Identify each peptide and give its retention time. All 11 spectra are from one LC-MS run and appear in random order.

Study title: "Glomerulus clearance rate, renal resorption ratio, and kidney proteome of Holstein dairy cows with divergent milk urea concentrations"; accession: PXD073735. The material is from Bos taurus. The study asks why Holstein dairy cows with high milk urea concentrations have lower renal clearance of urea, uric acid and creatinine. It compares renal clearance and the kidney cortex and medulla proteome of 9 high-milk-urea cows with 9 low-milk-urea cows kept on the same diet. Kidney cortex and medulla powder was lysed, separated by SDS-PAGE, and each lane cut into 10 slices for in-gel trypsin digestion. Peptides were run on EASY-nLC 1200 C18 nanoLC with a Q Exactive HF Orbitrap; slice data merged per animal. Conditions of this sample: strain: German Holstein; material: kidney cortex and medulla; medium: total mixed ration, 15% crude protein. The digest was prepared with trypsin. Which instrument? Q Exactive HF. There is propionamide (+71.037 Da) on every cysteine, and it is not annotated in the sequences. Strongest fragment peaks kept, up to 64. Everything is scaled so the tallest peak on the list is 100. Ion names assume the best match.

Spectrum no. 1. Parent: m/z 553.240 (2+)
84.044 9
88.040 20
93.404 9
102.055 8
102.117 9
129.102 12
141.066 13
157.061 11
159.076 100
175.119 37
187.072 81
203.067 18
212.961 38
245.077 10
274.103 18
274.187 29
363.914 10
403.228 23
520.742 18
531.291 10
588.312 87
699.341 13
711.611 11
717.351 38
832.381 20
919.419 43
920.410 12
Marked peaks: 84.044 immonium E-H2O | 88.040 a1 | 102.055 immonium E | 159.076 a2 | 175.119 y1 | 187.072 b2 | 203.067 int SD | 245.077 int DE | 274.103 b3 | 274.187 y2 | 403.228 y3 | 531.291 y4 | 588.312 y5 | 699.341 y6-H2O | 717.351 y6 | 832.381 y7 | 919.419 y8
Candidate sequences:
1. DASDEGQEVR: 0.99
Recorded at 14.3 min

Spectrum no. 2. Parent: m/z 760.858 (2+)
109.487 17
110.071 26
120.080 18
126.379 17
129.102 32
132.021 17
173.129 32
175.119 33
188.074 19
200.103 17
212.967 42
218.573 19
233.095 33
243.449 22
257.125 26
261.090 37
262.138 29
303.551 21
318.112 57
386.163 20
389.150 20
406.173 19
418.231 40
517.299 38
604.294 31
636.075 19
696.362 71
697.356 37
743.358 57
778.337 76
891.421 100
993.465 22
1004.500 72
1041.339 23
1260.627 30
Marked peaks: 129.102 y1-H2O | 200.103 int AQ | 233.095 a2 | 257.125 int GAQ | 261.090 b2 | 262.138 y2 | 318.112 b3 | 389.150 b4 | 418.231 y4 | 604.294 y6 | 778.337 y7 | 891.421 y8 | 1004.500 y9 | 1260.627 y12
Candidate sequences:
1. MEGAQILCGEGVDK: 0.99
Recorded at 52.9 min

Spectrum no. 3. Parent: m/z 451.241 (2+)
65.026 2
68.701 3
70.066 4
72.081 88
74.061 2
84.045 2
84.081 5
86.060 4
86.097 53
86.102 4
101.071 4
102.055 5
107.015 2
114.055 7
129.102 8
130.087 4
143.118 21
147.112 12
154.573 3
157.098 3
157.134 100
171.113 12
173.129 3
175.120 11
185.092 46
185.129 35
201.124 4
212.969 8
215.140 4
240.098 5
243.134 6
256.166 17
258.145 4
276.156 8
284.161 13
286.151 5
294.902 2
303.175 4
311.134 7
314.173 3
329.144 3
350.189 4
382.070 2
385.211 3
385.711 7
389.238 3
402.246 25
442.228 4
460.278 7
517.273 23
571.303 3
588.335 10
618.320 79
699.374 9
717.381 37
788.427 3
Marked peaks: 72.081 immonium V | 74.061 immonium T | 84.045 immonium Q-NH3 | 86.060 a1 | 101.071 immonium Q | 114.055 b1 | 143.118 int AV-CO | 157.098 a2 | 171.113 int AV | 173.129 int VT-CO | 175.120 y1 | 185.092 b2 | 201.124 int VT | 256.166 a3 | 284.161 b3 | 286.151 y2-NH3 | 303.175 y2 | 350.189 y6-H2O++ | 385.211 b4 | 385.711 y7-H2O++ | 402.246 y3 | 442.228 parent-H2O++ | 517.273 y4 | 618.320 y5 | 699.374 y6-H2O | 717.381 y6 | 788.427 y7
Candidate sequences:
1. (+42.01)-AAVTDVQR: 0.99
Likely interfering peptide: ALEQALEK [z=2] - 147.112 y1 | 185.129 b2 | 276.156 y2 | 314.173 b3 | 389.238 y3 | 460.278 y4 | 588.335 y5
Recorded at 33.5 min

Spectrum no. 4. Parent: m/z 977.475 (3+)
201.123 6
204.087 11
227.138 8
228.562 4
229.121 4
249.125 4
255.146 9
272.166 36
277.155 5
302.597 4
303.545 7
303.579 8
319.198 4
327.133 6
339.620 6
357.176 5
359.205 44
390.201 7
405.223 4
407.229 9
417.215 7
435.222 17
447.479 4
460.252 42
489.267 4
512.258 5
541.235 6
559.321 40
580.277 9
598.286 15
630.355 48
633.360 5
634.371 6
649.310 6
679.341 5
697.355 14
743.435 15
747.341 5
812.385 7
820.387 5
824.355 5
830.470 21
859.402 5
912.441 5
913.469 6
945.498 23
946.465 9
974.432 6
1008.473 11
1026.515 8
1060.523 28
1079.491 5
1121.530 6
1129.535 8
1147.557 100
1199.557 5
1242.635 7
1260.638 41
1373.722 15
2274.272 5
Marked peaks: 201.123 int LS | 255.146 y2-NH3 | 277.155 int LY | 327.133 int YY | 359.205 y3 | 407.229 y8-NH3++ | 417.215 b4-H2O | 435.222 b4 | 460.252 y4 | 559.321 y5 | 580.277 b5-H2O | 598.286 b5 | 630.355 y6 | 679.341 b6-H2O | 697.355 b6 | 743.435 y7 | 812.385 b7 | 830.470 y8 | 945.498 y9 | 1026.515 b9 | 1060.523 y10 | 1129.535 y11-H2O | 1147.557 y11 | 1242.635 y12-H2O | 1260.638 y12 | 1373.722 y13
Candidate sequences:
1. SALYYVDLTGGNCELLSDDSLAVTSPR: 0.99
Recorded at 82.6 min

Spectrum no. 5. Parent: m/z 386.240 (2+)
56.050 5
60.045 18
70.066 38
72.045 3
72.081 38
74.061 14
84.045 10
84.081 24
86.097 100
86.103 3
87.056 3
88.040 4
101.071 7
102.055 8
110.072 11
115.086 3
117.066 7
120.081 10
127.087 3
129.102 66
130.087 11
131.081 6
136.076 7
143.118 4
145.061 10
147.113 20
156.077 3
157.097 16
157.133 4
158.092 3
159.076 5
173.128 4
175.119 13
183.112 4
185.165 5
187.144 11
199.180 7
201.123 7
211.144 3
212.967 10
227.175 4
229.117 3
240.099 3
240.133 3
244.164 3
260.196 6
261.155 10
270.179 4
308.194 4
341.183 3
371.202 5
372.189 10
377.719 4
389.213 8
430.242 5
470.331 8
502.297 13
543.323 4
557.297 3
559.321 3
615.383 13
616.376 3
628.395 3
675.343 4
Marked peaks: 72.081 immonium V | 84.045 immonium Q-NH3 | 84.081 immonium K-NH3 | 86.097 immonium L/I | 101.071 immonium Q | 129.102 a2 | 130.087 y1-NH3 | 147.113 y1 | 157.097 b2 | 199.180 int II-CO | 227.175 int II | 261.155 y3 | 270.179 b3 | 308.194 y6++ | 371.202 y4-H2O | 372.189 y4-NH3 | 389.213 y4 | 502.297 y5 | 615.383 y6
Candidate sequences:
1. GVIIQGGK: 0.99
Recorded at 27.8 min

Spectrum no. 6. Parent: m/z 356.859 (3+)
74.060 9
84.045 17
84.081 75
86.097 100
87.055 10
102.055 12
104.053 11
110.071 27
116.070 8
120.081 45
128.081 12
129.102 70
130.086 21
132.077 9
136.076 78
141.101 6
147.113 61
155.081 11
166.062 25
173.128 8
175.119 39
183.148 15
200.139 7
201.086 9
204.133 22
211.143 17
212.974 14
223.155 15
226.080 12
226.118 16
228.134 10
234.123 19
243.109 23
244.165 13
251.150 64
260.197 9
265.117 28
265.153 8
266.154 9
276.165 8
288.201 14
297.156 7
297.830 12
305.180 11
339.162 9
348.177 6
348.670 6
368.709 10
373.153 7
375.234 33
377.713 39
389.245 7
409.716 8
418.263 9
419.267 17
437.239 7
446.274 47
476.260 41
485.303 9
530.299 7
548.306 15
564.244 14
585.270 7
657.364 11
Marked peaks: 86.097 immonium L/I | 104.053 immonium M | 110.071 immonium H | 175.119 y1 | 223.155 a2 | 226.118 int PGA | 251.150 b2 | 288.201 y2 | 297.156 y5++ | 373.153 int PGAM(+15.99) | 375.234 y3 | 377.713 y8-CH4SO++ | 409.716 y8++ | 446.274 y4 | 476.260 b5 | 657.364 y7-CH4SO
Candidate sequences:
1. LHPGAM(+15.99)ASIR: 0.99
Recorded at 24.1 min

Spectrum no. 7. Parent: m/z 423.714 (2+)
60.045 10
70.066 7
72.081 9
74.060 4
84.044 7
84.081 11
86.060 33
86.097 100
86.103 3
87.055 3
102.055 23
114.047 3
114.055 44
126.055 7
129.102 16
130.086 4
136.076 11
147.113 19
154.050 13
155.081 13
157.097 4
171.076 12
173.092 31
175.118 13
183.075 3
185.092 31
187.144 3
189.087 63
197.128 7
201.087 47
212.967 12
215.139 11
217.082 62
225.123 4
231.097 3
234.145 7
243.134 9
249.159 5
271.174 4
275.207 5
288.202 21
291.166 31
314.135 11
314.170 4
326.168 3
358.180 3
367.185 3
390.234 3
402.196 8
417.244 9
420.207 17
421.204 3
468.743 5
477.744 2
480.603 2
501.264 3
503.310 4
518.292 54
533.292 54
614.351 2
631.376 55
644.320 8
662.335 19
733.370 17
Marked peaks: 60.045 immonium S | 84.044 immonium E-H2O | 84.081 immonium K-NH3 | 86.060 a1 | 86.097 immonium L/I | 102.055 immonium E | 114.055 b1 | 129.102 y1-H2O | 130.086 y1-NH3 | 147.113 y1 | 157.097 a2 | 173.092 int AE-CO | 183.075 int AE-H2O | 185.092 b2 | 201.087 int AE | 215.139 int EL-CO | 225.123 int EL-H2O | 234.145 y2 | 243.134 int EL | 291.166 y3 | 314.135 b3 | 314.170 int AEL | 358.180 y7-H2O++ | 367.185 y7++ | 402.196 y4-H2O | 420.207 y4 | 533.292 y5 | 644.320 y6-H2O | 662.335 y6 | 733.370 y7
Candidate sequences:
1. (+42.01)-AAELEGSK: 0.99
Recorded at 34.5 min

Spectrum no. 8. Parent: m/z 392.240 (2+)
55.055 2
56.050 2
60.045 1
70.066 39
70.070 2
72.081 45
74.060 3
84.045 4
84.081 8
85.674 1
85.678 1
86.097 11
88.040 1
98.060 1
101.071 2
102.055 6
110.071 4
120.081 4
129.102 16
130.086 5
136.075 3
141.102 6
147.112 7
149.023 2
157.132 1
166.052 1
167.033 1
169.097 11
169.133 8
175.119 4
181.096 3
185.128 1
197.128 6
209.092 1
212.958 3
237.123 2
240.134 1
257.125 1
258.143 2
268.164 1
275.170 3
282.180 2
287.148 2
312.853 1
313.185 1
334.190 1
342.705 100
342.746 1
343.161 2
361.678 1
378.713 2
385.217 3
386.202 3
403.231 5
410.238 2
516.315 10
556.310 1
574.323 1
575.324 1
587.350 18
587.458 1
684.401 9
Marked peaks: 70.066 immonium P | 72.081 immonium V | 84.045 immonium Q-NH3 | 84.081 immonium K-NH3 | 86.097 immonium L/I | 101.071 immonium Q | 129.102 y1-H2O | 130.086 y1-NH3 | 141.102 int PA-CO | 147.112 y1 | 157.132 int AI-CO | 169.097 int PA | 169.133 a2 | 185.128 int AI | 197.128 b2 | 257.125 int QQ | 258.143 y2-NH3 | 268.164 b3 | 275.170 y2 | 282.180 int PAI | 313.185 int AIQ | 334.190 y6-NH3++ | 342.705 y6++ | 385.217 y3-H2O | 386.202 y3-NH3 | 403.231 y3 | 410.238 int PAIQ | 516.315 y4 | 587.350 y5 | 684.401 y6
Candidate sequences:
1. VPAIQQK: 0.99
Recorded at 20.5 min

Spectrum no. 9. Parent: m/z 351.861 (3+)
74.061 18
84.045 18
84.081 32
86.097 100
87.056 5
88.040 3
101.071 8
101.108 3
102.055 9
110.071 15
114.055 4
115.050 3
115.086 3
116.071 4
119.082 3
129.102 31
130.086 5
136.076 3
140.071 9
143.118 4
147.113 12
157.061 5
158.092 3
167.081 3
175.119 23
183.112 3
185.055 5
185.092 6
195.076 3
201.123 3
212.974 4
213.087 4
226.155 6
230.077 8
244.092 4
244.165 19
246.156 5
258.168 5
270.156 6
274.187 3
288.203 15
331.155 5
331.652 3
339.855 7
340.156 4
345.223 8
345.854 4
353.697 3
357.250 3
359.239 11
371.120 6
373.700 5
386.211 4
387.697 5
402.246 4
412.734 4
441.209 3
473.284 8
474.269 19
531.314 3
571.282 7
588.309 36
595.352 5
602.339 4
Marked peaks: 74.061 y1++ | 84.045 immonium Q-NH3 | 84.081 immonium K-NH3 | 86.097 immonium L/I | 101.071 a1 | 101.108 immonium K | 110.071 immonium H | 129.102 y1-H2O | 130.086 y1-NH3 | 147.113 y1 | 213.087 b2-NH3 | 226.155 y2-H2O | 244.165 y2 | 345.854 parent-H2O+++ | 353.697 y6-NH3++ | 357.250 y3 | 412.734 y7++ | 441.209 b4-H2O | 595.352 y5
Candidate sequences:
1. QTTQHTLPK: 0.99
Recorded at 13.7 min

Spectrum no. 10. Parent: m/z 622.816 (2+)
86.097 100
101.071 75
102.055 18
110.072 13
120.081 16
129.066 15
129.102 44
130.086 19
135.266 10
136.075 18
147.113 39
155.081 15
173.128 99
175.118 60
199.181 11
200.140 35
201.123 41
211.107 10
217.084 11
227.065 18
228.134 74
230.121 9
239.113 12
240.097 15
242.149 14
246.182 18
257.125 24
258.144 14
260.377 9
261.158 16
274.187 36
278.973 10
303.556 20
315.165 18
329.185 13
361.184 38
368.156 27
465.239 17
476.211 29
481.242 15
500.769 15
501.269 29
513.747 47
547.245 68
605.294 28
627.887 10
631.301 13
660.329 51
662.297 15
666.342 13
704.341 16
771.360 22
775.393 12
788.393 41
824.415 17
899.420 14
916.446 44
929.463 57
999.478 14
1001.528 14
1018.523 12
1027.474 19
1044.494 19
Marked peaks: 86.097 immonium L/I | 101.071 immonium Q | 173.128 a2 | 175.118 y1 | 201.123 b2 | 242.149 int LQ | 257.125 int QQ | 329.185 b3 | 361.184 y3 | 476.211 y4 | 513.747 y9-H2O++ | 547.245 y5 | 660.329 y6 | 771.360 y7-NH3 | 788.393 y7 | 899.420 y8-NH3 | 916.446 y8 | 1027.474 y9-NH3 | 1044.494 y9
Candidate sequences:
1. SLQQQLADADR: 0.99
Recorded at 41.1 min

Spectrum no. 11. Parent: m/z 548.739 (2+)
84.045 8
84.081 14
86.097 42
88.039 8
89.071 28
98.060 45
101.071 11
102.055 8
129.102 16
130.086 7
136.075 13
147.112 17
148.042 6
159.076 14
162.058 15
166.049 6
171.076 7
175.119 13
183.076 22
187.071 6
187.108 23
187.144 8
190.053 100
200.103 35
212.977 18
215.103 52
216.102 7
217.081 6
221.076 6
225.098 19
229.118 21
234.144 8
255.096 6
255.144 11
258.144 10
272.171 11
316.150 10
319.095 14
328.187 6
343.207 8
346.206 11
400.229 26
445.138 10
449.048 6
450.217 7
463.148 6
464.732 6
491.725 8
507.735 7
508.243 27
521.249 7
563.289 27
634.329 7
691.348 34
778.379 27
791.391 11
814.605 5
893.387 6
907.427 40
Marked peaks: 84.045 immonium E-H2O | 102.055 immonium E | 136.075 immonium Y | 162.058 a1 | 175.119 y1 | 190.053 b1 | 255.096 b2-CH4SO | 255.144 y2-NH3 | 272.171 y2 | 319.095 b2 | 343.207 y3 | 400.229 y4 | 445.138 b4-H2O | 463.148 b4 | 563.289 y5 | 634.329 y6 | 691.348 y7 | 778.379 y8 | 907.427 y9
Candidate sequences:
1. (+42.01)-M(+15.99)ESGAYGAPR: 0.99
Recorded at 27.7 min